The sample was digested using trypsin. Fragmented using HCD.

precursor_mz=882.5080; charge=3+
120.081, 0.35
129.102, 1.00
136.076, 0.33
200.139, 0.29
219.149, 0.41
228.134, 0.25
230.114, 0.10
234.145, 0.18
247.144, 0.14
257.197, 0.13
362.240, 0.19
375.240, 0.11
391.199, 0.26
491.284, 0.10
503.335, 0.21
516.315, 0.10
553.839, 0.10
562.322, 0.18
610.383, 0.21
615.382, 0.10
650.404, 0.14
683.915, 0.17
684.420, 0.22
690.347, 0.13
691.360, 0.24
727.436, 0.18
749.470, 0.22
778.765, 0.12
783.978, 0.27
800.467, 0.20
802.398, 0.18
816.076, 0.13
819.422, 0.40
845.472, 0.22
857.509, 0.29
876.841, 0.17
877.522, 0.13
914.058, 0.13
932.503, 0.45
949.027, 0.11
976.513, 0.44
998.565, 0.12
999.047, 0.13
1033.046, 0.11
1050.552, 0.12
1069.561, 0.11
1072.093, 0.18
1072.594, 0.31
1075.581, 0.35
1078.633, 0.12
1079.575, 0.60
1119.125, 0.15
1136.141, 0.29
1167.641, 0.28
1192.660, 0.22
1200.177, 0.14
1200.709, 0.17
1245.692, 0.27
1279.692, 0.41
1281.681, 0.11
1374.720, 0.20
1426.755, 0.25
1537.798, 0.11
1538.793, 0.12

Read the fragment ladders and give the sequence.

The uncharged mass of the precursor at m/z 882.5080 (3+) is 2644.502 Da.

Take water plus a proton (19.018) as the start and read the y series from the C-terminus:
y2 234.145: +215.127 = perhaps K + S (order unknown)
y3 362.240: +128.095 = K
y4 491.284: +129.044 = E
y5 562.322: +71.038 = A
y6 691.360: +129.038 = E
y7 819.422: +128.062 = Q
y8 932.503: +113.081 = L/I
y9 1079.575: +147.072 = F
y10 1192.660: +113.085 = L/I
y11 1279.692: +87.032 = S
y12 1426.755: +147.063 = F
Last y -> MH+ (whole peptide): 1218.75 = an unassigned stretch

b ions read from the N-terminal end; the starting point is a proton (1.007):
b2 247.144: +246.137 = perhaps F + V (order unknown)
b3 375.240: +128.096 = K
b4 503.335: +128.095 = K
b5 650.404: +147.069 = F
b6 749.470: +99.066 = V

The complement of y 1426.755 lies 470.29 from b 749.470: an unassigned stretch

Sequence with mass gaps: {246.137}KKFV{470.29}FSLFLQEAEK{215.127}. Mass does not tell L from I, so L stands for either.

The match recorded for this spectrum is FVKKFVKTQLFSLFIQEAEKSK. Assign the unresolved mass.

246.137: FV, 246.137 by calculation
470.29: KTQL, 470.285 by calculation
215.127: SK, 215.127 by calculation
Peptide mass: 2644.499 Da (calculated).

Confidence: 99%
Peak labels: y2 234.145; y3 362.240; y4 491.284; y5 562.322; y6 691.360; y7 819.422; y8 932.503; y9 1079.575; y10 1192.660; y11 1279.692; y12 1426.755; y16++ 949.027; y17++ 998.565; y18++ 1072.093; y19++ 1136.141; y20+++ 800.467; b2 247.144; b3 375.240; b4 503.335; b5 650.404; b6 749.470; b9++ 553.839; b10++ 610.383; b11++ 683.915; b12++ 727.436; b13++ 783.978; b14++ 857.509; b15++ 914.058; y1-H2O 129.102; y7-NH3 802.398; a2 219.149; prec-NH3+++ 876.841; internal-TQ 230.114; internal-KK 257.197; imm(F) 120.081; b11++ 13C 684.420; y18++ 13C 1072.594
Probable second peptide in the scan: NLYEGLVMTEVQIQK, 2+, precursor 882.96. Ions: b2 228.134; b3 391.199; y4 516.315; y5 615.382; b6 690.347; y7 845.472; y8 976.513; y9 1075.581; y11 1245.692; y13 1537.798